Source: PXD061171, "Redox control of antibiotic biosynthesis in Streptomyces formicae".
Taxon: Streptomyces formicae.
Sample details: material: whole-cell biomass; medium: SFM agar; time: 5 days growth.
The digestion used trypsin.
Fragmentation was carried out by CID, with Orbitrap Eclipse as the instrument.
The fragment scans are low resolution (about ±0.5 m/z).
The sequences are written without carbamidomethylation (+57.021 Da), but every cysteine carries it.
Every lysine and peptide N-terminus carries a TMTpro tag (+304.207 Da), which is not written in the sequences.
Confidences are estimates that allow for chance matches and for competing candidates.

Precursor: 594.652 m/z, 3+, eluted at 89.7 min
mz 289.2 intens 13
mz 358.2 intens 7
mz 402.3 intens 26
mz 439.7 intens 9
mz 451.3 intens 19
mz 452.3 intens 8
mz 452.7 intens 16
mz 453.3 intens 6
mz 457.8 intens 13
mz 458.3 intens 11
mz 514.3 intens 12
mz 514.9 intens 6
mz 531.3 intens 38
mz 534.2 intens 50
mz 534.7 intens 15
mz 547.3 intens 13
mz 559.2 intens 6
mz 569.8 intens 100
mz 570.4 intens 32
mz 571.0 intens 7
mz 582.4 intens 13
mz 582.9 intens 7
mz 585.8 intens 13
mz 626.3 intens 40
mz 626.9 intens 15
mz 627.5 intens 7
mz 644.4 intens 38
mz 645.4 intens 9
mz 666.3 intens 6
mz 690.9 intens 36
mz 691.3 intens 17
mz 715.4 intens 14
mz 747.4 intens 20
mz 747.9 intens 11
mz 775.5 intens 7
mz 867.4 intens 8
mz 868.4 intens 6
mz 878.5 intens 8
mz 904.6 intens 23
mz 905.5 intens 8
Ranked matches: {"ELPMEYALELNR": "confident"}
Modified residues: only the fixed ones; Molecular formula: C73[13C]7H129N17[15N]2O24S; Calculated mass: 1780.9354 Da; Matched intensity: 67%; Bond coverage: 7 of 11
Identified fragments: {"289.2": "y2", "358.2": "y6(2+)", "402.3": "y3", "439.7": "y7(2+)", "452.7": "b5(2+)", "514.3": "y4-17", "531.3": "y4", "534.2": "b6(2+)", "547.3": "b2", "569.8": "y9(2+) or b7(2+)", "626.3": "b8(2+)", "644.4": "y5 or b3", "690.9": "b9(2+)", "715.4": "y6", "747.4": "b10(2+)", "775.5": "b4", "878.5": "y7", "904.6": "b5", "905.5": "b5 M+1"}